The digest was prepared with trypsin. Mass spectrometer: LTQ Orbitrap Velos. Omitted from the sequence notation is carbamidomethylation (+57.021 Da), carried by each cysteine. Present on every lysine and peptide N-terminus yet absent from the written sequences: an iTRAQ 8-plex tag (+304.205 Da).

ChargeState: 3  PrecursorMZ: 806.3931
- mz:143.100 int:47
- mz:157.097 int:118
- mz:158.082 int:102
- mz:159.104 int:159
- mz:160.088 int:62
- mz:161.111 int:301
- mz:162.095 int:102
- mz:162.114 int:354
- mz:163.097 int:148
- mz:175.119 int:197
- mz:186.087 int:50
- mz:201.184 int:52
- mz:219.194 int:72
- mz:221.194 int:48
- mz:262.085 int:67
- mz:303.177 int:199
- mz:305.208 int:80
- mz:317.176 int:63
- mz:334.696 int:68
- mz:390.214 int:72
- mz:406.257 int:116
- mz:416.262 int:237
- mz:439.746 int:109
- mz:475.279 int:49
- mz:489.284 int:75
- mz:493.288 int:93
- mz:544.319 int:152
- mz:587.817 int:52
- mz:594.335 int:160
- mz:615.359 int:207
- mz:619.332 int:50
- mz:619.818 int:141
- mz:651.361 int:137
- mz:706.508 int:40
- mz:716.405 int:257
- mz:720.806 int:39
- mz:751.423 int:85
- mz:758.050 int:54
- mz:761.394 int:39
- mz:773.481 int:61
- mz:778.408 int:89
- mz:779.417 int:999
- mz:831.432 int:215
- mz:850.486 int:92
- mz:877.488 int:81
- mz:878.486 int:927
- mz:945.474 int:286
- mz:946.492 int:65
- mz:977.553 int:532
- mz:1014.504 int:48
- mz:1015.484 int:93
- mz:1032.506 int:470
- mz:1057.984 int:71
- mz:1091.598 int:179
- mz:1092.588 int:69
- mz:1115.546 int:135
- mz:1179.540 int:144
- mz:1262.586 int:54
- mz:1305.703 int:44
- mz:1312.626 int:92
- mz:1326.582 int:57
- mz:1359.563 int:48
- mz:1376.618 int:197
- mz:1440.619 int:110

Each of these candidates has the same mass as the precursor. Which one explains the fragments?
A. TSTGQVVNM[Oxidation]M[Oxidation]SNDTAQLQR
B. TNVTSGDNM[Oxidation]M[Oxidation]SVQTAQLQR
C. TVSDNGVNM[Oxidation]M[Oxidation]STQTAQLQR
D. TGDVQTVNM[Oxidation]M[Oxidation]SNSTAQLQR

A.

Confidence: 0.99
Identified fragments: 175.119 y1 | 303.177 y2 | 416.262 y3 | 544.319 y4 | 615.359 y5 | 716.405 y6 | 831.432 y7 | 945.474 y8 | 1032.506 y9 | 1179.540 y10 | 1326.582 y11 | 1440.619 y12 | 720.806 y12^2 | 406.257 b1 | 493.288 b2 | 594.335 b3 | 651.361 b4 | 779.417 b5 | 878.486 b6 | 977.553 b7 | 1091.598 b8 | 1014.504 y9-H2O | 1015.484 y9-NH3 | 1115.546 y10-CH4SO | 1376.618 y12-CH4SO | 475.279 b2-H2O | 751.423 a5 | 186.087 internal GQ | 262.085 internal NM[Oxidation]